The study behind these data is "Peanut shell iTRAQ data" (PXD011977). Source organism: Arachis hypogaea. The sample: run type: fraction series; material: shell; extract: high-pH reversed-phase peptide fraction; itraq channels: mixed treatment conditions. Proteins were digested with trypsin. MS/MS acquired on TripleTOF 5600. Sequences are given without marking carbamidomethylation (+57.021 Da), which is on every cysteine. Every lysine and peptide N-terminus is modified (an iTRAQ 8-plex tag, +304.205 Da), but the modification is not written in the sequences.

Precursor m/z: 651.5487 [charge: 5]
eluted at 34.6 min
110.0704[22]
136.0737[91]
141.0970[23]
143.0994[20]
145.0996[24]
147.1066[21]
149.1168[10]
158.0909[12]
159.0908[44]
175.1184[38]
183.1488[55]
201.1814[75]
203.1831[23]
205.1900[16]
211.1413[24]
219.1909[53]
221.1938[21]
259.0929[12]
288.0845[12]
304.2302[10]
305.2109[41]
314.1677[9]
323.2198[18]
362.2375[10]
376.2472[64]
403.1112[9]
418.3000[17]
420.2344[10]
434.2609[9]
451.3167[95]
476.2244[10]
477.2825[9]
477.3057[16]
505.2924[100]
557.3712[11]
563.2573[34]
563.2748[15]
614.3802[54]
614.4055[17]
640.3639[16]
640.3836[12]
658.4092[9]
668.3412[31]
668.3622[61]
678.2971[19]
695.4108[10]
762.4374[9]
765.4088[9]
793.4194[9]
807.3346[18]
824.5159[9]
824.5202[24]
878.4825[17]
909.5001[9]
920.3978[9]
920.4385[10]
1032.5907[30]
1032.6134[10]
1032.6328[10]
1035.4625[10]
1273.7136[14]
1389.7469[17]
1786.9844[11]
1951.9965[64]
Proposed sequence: AEYPIFDKVDVN[+0.9840]GNDAAPLYK selected as M+1 (prob. 55%); AEYPIFDKVDVN[+0.9840]GN[+0.9840]DAAPLYK (prob. 20%); AEYPIFDKVDVNGN[+0.9840]DAAPLYK selected as M+1 (prob. 10%)
The 1 Da shift has two readings: isotope or deamidation.
Observed mass: 3252.707 Da (M+1 peak)
Fragment annotation for the leading candidate: 136.0737 (immonium Y), 305.2109 (tag ion), 376.2472 (b1), 451.3167 (y1), 505.2924 (b2), 614.3802 (y2), 640.3639 (a3), 668.3622 (b3), 765.4088 (b4), 824.5202 (y4), 878.4825 (b5), 1786.9844 (b10)